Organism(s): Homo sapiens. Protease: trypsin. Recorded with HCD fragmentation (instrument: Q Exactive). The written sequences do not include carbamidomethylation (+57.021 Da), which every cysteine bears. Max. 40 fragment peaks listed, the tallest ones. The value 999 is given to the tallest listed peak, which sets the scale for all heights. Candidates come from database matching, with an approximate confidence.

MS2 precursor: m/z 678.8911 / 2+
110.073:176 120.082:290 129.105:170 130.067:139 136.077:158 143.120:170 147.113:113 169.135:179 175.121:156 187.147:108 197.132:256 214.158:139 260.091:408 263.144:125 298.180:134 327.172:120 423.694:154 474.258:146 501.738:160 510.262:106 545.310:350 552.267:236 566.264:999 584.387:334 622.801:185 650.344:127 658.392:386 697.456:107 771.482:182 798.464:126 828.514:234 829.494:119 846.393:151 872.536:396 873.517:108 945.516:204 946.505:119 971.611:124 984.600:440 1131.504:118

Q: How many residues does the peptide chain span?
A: Length: 13 residues.

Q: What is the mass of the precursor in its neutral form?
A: M = (m/z − 1.00728) × 2 = 1355.768 Da.

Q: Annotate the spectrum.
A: 147.113 -> y1, 584.387 -> y5, 697.456 -> y6, 828.514 -> y7, 984.600 -> y9, 260.091 -> b3, 129.105 -> y1-H2O

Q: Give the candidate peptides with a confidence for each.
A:
1. SDGIGVMLPQVLK [99%]

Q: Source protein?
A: DNA mismatch repair protein Msh6 (MSH6, P52701), residues 648 to 660.